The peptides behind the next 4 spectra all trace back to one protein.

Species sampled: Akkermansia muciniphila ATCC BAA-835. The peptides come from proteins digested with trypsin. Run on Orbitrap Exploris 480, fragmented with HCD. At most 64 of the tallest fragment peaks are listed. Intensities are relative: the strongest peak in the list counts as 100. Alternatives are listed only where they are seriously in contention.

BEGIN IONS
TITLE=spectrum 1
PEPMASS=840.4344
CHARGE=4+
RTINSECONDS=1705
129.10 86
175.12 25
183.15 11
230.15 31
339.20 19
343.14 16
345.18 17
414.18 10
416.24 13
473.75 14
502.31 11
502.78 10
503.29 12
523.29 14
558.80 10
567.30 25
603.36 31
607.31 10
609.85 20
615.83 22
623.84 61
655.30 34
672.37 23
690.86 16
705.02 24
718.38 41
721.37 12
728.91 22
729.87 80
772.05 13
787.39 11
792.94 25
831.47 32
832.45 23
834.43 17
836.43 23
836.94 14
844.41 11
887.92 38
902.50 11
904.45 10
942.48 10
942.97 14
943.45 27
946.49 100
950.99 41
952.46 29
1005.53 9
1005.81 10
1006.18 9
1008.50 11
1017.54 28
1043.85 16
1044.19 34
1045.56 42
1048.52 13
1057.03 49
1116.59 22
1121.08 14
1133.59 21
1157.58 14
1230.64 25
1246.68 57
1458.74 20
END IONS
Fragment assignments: y1 at 175.12 | y4 at 502.31 | y5 at 603.36 | y6 at 718.38 | y7 at 831.47 | y7++ at 416.24 | y8 at 946.49 | y8++ at 473.75 | y9 at 1045.56 | y9++ at 523.29 | y10 at 1116.59 | y10++ at 558.80 | y11 at 1230.64 | y11++ at 615.83 | y13 at 1458.74 | y13++ at 729.87 | y14++ at 787.39 | y15++ at 844.41 | y16++ at 887.92 | y18++ at 1008.50 | y19++ at 1057.03 | y19+++ at 705.02 | y27+++ at 1043.85 | b2 at 230.15 | b3 at 345.18 | b5 at 607.31 | b8++ at 502.78 | b9 at 1133.59 | b9++ at 567.30 | b10 at 1246.68 | b10++ at 623.84 | b11++ at 672.37 | b12++ at 728.91 | b13++ at 792.94 | b16++ at 950.99 | b20++ at 1157.58 | b20+++ at 772.05 | y13-NH3++ at 721.37 | y17-NH3++ at 943.45 | y19-NH3++ at 1048.52 | b16-NH3++ at 942.48 | int(PLQ) at 339.20 | int(PMN) at 343.14 | int(PMNA) at 414.18 | int(PLQSND) at 655.30 | b8++ isotope at 503.29 | y27+++ isotope at 1044.19
Ranking:
1) TKDYVIRQELPLQSNDPMNAVDLDTAQKR | 99%

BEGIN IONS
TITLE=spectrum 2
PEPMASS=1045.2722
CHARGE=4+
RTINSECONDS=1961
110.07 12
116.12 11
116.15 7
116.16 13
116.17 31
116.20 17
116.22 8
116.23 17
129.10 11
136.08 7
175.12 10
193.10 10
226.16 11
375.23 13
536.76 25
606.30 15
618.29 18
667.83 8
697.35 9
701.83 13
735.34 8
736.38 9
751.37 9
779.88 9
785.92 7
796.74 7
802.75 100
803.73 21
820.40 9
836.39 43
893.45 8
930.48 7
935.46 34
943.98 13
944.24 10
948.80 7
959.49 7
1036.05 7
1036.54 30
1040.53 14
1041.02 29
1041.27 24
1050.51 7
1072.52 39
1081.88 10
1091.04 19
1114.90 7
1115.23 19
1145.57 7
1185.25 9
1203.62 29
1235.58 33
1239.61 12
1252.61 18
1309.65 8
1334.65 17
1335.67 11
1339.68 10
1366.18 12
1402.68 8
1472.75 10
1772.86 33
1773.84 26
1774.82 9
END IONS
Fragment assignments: y1 at 175.12 | y5 at 606.30 | y6 at 735.34 | y7 at 836.39 | y8 at 935.46 | y9 at 1072.52 | y9++ at 536.76 | y10 at 1235.58 | y10++ at 618.29 | y11 at 1334.65 | y11++ at 667.83 | y16++ at 930.48 | y18++ at 1040.53 | y19++ at 1091.04 | y21++ at 1203.62 | y21+++ at 802.75 | b8 at 820.40 | b11 at 1145.57 | b13 at 1402.68 | b13++ at 701.83 | b14++ at 751.37 | b15++ at 779.88 | b17 at 1772.86 | b24++ at 1252.61 | b26++ at 1366.18 | b27+++ at 948.80 | b30+++ at 1081.88 | b31+++ at 1114.90 | y15-NH3++ at 893.45 | a2 at 193.10 | p-NH3++++ at 1041.02 | int(PK) at 226.16 | imm(H) at 110.07 | imm(Y) at 136.08 | p-NH3++++ isotope at 1041.27 | b31+++ isotope at 1115.23
Ranking:
1) GYADASVRPDIQEVGVDPKTGYGQINIVYHVTEGNPYR | 99%

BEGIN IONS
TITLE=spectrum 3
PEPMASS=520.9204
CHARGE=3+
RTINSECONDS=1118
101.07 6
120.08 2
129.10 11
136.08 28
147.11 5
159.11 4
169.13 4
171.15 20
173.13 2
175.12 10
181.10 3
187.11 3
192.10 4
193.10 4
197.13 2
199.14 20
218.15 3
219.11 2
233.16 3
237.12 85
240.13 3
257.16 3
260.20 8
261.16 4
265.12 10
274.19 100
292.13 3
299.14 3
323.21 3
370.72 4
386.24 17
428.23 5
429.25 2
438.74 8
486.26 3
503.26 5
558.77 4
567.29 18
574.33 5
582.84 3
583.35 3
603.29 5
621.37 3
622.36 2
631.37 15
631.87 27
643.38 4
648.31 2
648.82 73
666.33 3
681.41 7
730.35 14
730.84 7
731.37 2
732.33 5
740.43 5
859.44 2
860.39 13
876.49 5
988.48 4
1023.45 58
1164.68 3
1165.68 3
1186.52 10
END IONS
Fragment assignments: y1 at 175.12 | y2 at 274.19 | y4 at 486.26 | y7++ at 438.74 | y8++ at 503.26 | y9++ at 567.29 | y10++ at 648.82 | y11++ at 730.35 | b2 at 265.12 | y2-NH3 at 257.16 | y7-NH3 at 859.44 | y8-NH3 at 988.48 | y9-NH3++ at 558.77 | a2 at 237.12 | int(YQ) at 292.13 | imm(Q) at 101.07 | imm(Y) at 136.08
Ranking:
1) TYYQEARYPDVR | 99%

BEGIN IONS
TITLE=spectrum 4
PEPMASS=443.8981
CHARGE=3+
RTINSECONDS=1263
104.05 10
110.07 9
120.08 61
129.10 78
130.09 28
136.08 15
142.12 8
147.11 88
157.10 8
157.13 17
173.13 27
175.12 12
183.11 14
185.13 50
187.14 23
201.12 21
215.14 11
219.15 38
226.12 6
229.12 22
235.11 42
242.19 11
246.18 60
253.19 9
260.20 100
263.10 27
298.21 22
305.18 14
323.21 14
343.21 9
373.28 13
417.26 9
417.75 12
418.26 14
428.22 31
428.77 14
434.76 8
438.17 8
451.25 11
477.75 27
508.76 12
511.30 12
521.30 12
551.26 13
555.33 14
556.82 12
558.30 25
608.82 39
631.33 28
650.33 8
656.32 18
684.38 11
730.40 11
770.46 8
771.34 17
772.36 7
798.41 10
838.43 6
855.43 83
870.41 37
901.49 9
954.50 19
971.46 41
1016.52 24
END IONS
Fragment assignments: y1 at 147.11 | y3 at 305.18 | y4 at 418.26 | y5 at 555.33 | y7 at 798.41 | y8 at 855.43 | y8++ at 428.22 | y9 at 954.50 | y9++ at 477.75 | b2 at 229.12 | y1-H2O at 129.10 | y1-NH3 at 130.09 | a2 at 201.12 | int(GNEH) at 438.17 | imm(H) at 110.07 | imm(F) at 120.08
Ranking:
1) IDFVGNEHISAK | 99%

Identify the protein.
Outer membrane protein assembly factor BamA (Amuc_1053, B2UQZ4).

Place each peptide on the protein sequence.
TYYQEARYPDVR (181-192), IDFVGNEHISAK (223-234), GYADASVRPDIQEVGVDPKTGYGQINIVYHVTEGNPYR (361-398), TKDYVIRQELPLQSNDPMNAVDLDTAQKR (410-438).

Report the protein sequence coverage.
That is 91 of 807 residues, so 11%.